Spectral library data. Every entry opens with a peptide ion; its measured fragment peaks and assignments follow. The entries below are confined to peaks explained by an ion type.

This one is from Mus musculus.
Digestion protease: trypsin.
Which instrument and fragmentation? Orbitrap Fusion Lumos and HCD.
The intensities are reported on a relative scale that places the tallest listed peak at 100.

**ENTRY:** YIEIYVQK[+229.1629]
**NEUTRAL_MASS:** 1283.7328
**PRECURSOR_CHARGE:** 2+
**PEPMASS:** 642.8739
136.076[59] immonium Y
215.139[14] internal IE-CO
225.123[2] internal IE-H2O
228.134[2] internal VQ
230.170[24] intact tag
235.144[8] internal YV-CO
243.134[16] internal IE
249.160[100] a(2)
263.139[4] internal YV
277.155[56] b(2)
356.218[3] internal IEI
359.249[1] y(1)-NH3
376.223[2] internal IYV
376.276[49] y(1)
378.202[2] a(3)
388.187[5] b(3)-H2O
406.197[40] b(3)
486.324[6] y(2)-H2O
487.308[18] y(2)-NH3
491.286[2] a(4)
504.334[67] y(2)
505.266[2] internal EIYV
519.281[3] b(4)
586.376[2] y(3)-NH3
603.403[56] y(3)
748.453[1] y(4)-H2O
749.440[3] y(4)-NH3
766.466[73] y(4)
879.549[20] y(5)
990.580[4] y(6)-H2O
1008.592[20] y(6)
1121.670[1] y(7)
Chance of being right: 99%